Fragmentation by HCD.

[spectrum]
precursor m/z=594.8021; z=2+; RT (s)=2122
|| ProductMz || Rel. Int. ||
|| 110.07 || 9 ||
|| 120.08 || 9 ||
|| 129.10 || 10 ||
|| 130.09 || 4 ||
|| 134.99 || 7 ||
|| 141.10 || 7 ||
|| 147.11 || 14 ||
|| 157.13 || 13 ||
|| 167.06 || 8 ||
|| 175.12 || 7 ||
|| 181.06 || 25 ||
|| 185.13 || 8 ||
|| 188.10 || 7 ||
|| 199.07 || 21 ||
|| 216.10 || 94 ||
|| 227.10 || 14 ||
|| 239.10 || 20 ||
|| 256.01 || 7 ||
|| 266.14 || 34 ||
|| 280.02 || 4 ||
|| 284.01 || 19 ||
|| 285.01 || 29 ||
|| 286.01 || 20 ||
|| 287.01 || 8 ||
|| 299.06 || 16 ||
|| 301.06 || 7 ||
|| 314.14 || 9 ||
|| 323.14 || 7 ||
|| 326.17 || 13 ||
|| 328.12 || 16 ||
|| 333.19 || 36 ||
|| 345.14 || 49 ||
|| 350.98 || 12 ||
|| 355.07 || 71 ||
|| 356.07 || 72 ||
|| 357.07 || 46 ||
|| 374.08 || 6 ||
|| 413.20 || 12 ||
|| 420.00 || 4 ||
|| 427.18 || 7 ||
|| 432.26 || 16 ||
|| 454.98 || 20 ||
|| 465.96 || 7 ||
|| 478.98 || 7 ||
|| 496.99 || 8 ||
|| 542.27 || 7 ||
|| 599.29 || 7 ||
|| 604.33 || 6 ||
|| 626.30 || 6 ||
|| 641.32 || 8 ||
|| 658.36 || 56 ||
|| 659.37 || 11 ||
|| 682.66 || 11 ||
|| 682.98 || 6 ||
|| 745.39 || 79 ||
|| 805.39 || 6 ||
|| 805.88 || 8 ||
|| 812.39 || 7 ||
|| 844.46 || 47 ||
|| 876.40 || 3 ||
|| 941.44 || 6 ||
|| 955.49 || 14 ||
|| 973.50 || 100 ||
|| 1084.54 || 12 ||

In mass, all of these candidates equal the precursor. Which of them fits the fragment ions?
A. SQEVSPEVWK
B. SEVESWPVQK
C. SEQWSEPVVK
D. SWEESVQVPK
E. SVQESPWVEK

Select A (SQEVSPEVWK). Totals of matched b and y ions: 9 for A, 1 for B, 3 for C, 1 for D and 3 for E.

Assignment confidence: 0.99
Peak annotations:
129.10	y1-H2O
130.09	y1-NH3
147.11	y1
188.10	a2
199.07	b2-NH3
216.10	b2
227.10	PE internal
314.14	SPE internal
326.17	PEV internal
328.12	b3-NH3
333.19	y2
345.14	b3
413.20	EVSP internal
427.18	b4-NH3
432.26	y3
658.36	y5
745.39	y6
844.46	y7
955.49	y8-H2O
973.50	y8
1084.54	y9-NH3